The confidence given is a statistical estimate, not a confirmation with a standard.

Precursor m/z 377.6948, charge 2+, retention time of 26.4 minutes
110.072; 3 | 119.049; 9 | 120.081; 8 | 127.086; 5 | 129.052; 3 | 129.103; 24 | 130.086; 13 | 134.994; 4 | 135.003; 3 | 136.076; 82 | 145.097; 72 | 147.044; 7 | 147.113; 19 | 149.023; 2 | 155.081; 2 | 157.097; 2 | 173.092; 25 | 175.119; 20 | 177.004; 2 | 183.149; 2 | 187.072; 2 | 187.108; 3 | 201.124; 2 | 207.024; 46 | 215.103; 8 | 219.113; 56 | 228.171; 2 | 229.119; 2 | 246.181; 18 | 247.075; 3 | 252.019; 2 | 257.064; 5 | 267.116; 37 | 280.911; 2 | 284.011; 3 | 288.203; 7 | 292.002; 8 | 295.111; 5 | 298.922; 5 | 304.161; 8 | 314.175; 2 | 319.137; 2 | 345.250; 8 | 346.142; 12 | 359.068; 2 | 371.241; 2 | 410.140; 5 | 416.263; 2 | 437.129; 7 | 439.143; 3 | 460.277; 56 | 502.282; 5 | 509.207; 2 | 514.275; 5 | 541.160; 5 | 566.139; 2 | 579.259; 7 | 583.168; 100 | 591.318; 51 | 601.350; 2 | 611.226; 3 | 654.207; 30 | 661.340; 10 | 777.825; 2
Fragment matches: 147.11 is y1, 246.18 is y2, 345.25 is y3, 460.28 is y4, 591.32 is y5, 295.11 is b2, 410.14 is b3, 509.21 is b4, 129.10 is y1-H2O, 130.09 is y1-NH3, 228.17 is y2-H2O, 267.12 is a2, 346.14 is internal MDV, 136.08 is immonium Y
Proposed peptides: {"YMDVVK": "firm"}
Mods: none | Formula: C34H55N7O10S | Monoisotopic mass: 753.3731 Da | Precursor mass error: +2.6 ppm | Share of listed intensity explained: 39% | Cleavages seen: 5 of 5 | From protein: ATP-dependent RNA helicase DDX24 (DDX24, Q9GZR7) | Location: 721-726 | Taxon: Homo sapiens | Observed mass: 753.375 Da

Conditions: Biological source: Homo sapiens. Digestion of the proteins employed trypsin. MS/MS fragmentation: HCD.